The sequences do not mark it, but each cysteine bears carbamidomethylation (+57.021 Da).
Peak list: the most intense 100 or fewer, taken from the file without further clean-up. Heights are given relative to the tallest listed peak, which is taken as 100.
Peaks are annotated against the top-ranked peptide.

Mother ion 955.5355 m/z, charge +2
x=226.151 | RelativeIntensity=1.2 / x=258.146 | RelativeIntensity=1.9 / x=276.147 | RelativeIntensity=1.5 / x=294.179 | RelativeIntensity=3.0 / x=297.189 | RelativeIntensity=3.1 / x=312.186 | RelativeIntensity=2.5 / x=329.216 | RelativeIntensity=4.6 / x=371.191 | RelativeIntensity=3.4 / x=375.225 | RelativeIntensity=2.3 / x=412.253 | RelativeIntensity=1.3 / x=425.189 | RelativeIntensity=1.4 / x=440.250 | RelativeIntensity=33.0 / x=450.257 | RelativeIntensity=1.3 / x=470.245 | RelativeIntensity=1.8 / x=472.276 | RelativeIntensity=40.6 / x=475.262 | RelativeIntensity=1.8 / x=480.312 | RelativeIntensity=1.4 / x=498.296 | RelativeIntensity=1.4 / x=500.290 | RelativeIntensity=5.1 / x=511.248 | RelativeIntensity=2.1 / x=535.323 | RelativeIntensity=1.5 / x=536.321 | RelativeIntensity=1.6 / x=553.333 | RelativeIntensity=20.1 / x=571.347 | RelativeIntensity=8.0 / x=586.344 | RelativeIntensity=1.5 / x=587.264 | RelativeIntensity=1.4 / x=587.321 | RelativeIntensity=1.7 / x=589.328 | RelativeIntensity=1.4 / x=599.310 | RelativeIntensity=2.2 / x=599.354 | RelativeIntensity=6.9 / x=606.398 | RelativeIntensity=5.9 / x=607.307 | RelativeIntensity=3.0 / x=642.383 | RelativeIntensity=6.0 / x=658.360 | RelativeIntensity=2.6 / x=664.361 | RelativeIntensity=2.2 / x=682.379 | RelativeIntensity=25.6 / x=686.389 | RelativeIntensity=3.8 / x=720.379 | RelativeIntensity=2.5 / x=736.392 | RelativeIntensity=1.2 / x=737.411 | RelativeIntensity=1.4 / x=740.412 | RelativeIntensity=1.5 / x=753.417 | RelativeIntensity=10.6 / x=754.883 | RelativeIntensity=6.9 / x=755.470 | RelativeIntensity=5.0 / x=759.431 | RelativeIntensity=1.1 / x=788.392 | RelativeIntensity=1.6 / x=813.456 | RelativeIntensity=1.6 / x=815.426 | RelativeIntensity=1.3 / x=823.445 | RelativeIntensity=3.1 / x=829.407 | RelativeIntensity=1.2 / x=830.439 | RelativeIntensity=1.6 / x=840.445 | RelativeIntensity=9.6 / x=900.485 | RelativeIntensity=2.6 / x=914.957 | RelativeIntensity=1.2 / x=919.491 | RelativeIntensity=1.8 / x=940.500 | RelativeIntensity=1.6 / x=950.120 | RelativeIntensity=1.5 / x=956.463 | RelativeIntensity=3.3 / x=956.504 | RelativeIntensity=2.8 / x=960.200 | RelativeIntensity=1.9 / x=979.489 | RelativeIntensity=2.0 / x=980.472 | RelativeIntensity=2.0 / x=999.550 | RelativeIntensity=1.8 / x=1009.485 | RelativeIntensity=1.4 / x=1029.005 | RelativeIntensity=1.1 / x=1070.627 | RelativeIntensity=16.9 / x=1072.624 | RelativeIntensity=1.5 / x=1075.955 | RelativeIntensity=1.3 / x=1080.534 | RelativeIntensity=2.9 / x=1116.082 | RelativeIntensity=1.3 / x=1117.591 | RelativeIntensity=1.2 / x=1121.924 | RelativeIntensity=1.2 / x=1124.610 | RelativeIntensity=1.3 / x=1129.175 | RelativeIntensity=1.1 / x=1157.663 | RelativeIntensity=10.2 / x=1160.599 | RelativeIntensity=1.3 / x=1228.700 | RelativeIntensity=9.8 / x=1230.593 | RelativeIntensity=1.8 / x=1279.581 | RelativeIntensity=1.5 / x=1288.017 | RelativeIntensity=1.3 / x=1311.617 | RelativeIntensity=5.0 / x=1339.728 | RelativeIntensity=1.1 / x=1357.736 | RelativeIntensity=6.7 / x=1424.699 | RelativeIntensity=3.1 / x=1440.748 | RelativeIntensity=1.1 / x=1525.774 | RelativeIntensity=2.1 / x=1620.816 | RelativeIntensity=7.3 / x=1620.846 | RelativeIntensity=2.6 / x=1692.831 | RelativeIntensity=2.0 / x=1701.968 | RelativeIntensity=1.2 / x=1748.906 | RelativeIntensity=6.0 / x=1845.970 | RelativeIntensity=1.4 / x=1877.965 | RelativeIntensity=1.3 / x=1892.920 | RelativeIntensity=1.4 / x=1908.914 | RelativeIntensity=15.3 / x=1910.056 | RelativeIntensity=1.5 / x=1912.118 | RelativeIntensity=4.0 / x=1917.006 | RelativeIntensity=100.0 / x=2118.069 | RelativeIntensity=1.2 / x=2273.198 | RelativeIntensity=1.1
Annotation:
294.18  y2 +FK
1070.63  y9
1157.66  y10 +S
753.42  b7
840.45  b8 +S
736.39  b7-NH3
823.45  b8-NH3
1910.06  precursor
Leading candidate: LDPITGRSRGFGFVLFK
Chance of being right: 45%
Measured neutral mass: 1909.056 Da

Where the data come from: Species sampled: Homo sapiens. Enzymatic digestion was performed using trypsin. Instrument: timsTOF Pro. Processing: isotope clusters collapsed and converted to charge 1; other peaks left as measured.